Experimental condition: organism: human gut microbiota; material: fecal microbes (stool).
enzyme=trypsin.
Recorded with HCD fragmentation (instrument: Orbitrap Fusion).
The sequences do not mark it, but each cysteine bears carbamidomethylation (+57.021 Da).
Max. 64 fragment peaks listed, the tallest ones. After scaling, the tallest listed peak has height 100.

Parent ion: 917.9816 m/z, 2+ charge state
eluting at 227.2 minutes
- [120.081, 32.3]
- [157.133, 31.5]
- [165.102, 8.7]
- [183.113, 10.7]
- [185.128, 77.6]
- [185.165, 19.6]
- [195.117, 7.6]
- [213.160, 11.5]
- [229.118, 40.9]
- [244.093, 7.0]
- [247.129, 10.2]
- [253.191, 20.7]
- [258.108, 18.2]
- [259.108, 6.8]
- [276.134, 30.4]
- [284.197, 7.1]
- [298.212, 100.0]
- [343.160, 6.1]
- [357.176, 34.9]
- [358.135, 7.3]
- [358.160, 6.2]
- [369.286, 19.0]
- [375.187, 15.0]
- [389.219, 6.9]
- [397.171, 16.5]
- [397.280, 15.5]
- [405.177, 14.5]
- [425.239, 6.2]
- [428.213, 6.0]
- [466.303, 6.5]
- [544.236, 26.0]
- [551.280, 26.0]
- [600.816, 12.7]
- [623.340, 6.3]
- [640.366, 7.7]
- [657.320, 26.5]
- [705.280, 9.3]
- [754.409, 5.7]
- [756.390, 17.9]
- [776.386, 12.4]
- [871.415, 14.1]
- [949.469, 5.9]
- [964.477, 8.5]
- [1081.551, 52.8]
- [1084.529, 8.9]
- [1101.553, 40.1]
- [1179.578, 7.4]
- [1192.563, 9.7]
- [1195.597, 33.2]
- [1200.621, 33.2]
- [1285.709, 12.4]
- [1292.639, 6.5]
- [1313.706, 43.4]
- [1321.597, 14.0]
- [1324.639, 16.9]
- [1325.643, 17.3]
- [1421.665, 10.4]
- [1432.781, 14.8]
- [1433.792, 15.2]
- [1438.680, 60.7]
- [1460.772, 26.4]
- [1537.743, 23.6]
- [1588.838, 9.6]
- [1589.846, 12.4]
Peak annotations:
- y2+, 247.129
- y3+, 375.187
- y7+, 871.415
- y9+, 1081.551
- y10+, 1195.597
- y11+, 1324.639
- y12+, 1438.680
- y13+, 1537.743
- b2+, 185.128
- b3+, 298.212
- b4+, 397.280
- b6+, 640.366
- b7+, 754.409
- b10+, 1101.553
- b11+, 1200.621
- b12+, 1313.706
- b13+, 1460.772
- b14+, 1588.838
- y2-H2O+, 229.118
- y3-H2O+, 357.176
- y3-NH3+, 358.160
- y12-NH3+, 1421.665
- b6-NH3+, 623.340
- b10-NH3+, 1084.529
- a2+, 157.133
- a4+, 369.286
- a12+, 1285.709
- a13+, 1432.781
- internal LV-CO, 185.165
- internal LV, 213.160
- internal NE, 244.093
- internal QE, 258.108
- internal FQ, 276.134
- internal ALV, 284.197
- internal VNE, 343.160
- internal NEN, 358.135
- internal LFQ, 389.219
- internal FQE, 405.177
- imm. F, 120.081
- y11+ isotope, 1325.643
- a13+ isotope, 1433.792
- b14+ isotope, 1589.846
ID: LALVNENPLDVLFQEV + a sodium ion in place of a proton (+21.982 Da) (site open)
Confidence in the match: 90%